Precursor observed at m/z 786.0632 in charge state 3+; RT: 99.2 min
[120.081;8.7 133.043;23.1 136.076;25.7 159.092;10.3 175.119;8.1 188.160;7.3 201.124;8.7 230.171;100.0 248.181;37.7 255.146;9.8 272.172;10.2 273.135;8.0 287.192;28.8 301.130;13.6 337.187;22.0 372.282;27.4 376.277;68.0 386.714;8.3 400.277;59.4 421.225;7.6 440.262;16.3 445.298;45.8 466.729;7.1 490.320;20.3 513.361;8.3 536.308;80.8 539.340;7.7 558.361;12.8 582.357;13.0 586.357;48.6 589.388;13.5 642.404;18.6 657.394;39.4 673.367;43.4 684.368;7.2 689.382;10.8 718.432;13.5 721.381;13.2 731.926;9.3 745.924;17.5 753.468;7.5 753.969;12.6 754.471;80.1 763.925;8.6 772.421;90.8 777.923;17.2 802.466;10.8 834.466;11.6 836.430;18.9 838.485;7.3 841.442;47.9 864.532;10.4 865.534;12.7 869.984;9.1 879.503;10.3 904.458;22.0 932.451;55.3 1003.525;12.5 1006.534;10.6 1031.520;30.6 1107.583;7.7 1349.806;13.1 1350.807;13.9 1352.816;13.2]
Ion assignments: 376.277 (y1 +K(tmt)) | 536.308 (y2 +C(cam)) | 673.367 (y3 +H) | 337.187 (y3 2+) | 836.430 (y4 +Y) | 1006.534 (y6 +GL) | 1107.583 (y7 +T) | 287.192 (b1 +(tmt)-G) | 400.277 (b2 +L) | 586.357 (b3 +W) | 657.394 (b4 +A) | 772.421 (b5 +D) | 932.451 (b6 +C(cam)) | 1031.520 (b7 +V) | 372.282 (a2) | 558.361 (a3) | 904.458 (a6) | 1003.525 (a7) | 273.135 (int YH-CO) | 301.130 (int YH) | 133.043 (C(cam) immonium) | 136.076 (Y immonium) | 159.092 (W immonium) | 230.171 (whole tag)
Top hit: (tmt)-GLWADC(cam)VM(ox)ATGLYHC(cam)K(tmt) - strong
PTMs: a TMT 6/10/11-plex tag on the N-terminus, carbamidomethylation on C6, oxidation on M8, carbamidomethylation on C15 and a TMT 6/10/11-plex tag on K16
Chemical formula: C98[13C]8H164N24[15N]2O28S3
Calculated mass: 2355.1580 Da
Explained intensity: 58%
Backbone bonds with an ion: 13 of 15
Precursor neutral mass: 2355.168 Da
Stretches of unproven order: M8-A9, G11-L12

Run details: Organism(s): Mus musculus. Sample conditions: material: spinal cord, Triton X-100 insoluble fraction; extract: 0.5% Triton X-100 insoluble fraction. Digested with trypsin. Run on Orbitrap Fusion Lumos.